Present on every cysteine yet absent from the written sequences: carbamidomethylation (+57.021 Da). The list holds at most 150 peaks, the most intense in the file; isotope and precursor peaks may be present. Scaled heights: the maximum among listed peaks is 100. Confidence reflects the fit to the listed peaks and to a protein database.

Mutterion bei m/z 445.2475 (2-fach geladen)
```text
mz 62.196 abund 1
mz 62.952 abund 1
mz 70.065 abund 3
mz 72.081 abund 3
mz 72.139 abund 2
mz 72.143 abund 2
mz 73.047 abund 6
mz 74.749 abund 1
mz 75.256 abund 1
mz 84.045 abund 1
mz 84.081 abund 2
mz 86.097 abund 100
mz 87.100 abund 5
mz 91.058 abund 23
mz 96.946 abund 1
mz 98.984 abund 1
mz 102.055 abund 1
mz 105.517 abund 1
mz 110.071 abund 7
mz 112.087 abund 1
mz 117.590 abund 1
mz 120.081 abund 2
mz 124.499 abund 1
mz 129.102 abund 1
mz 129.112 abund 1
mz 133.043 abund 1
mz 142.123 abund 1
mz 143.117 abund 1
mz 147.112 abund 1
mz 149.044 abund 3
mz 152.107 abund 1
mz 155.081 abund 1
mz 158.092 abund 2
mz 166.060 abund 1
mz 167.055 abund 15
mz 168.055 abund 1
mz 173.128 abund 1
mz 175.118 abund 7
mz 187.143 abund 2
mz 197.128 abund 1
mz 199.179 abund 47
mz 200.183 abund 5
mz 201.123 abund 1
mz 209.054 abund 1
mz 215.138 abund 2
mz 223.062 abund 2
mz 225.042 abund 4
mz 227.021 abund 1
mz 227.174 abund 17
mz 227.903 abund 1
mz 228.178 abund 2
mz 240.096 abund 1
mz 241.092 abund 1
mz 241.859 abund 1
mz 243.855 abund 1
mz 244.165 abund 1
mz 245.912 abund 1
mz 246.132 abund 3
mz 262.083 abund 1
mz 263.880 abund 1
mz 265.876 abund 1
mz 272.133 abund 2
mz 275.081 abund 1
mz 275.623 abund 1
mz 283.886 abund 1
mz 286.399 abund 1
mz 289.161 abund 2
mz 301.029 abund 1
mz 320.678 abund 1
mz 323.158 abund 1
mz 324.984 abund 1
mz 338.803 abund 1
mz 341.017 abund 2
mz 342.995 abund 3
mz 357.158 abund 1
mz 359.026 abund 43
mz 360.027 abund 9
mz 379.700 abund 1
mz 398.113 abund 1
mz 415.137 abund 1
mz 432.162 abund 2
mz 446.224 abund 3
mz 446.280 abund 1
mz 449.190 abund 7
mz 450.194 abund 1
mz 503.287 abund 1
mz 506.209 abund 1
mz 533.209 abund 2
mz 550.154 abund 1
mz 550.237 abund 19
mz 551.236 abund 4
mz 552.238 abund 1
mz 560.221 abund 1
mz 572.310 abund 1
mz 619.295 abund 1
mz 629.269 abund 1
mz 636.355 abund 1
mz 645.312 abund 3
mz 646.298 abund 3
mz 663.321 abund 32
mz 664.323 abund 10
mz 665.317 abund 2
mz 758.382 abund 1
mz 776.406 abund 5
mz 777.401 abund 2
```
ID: LLLTCNR
Conf.: near certain
Close rivals: none close
Calculated monoisotopic mass: 888.4851 Da | Cleavages seen: 6 of 6 | Organism: Nitrospira moscoviensis | Stretches of unproven order: none
Annotation: 86.10: imm L/I, 87.10: imm L/I isotope, 112.09: imm R-NH3, 129.11: imm R, 133.04: imm C(cam), 158.09: y_1-NH3, 175.12: y_1, 187.14: int LT-CO, 197.13: int LT-H2O, 199.18: a_2, 200.18: a_2 isotope, 215.14: int LT, 227.17: b_2, 228.18: b_2 isotope, 262.08: int TC, 272.13: y_2-NH3, 275.08: int CN, 275.62: y_4 2+, 289.16: y_2, 323.16: y_5-H2O 2+, 379.70: y_6-H2O 2+, 432.16: y_3-NH3, 449.19: y_3, 450.19: y_3 isotope, 533.21: y_4-NH3, 550.24: y_4, 551.24: y_4 isotope, 552.24: y_4 2nd isotope, 645.31: y_5-H2O, 646.30: y_5-NH3, 663.32: y_5, 664.32: y_5 isotope, 776.41: y_6

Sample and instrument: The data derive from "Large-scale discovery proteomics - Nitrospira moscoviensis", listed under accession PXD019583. The sample originates from Nitrospira moscoviensis. Experimental condition: run type: fraction series; strain: M-1; genome: NZ_CP011801.1; material: cells; medium: NOB mineral salts medium with nitrite; setting: membrane bioreactor, steady state; extract: soluble protein fraction, high pH reversed-phase fractionated; fraction: high pH fraction 6. Proteins were cut into peptides with trypsin. The instrument in this experiment was Q Exactive.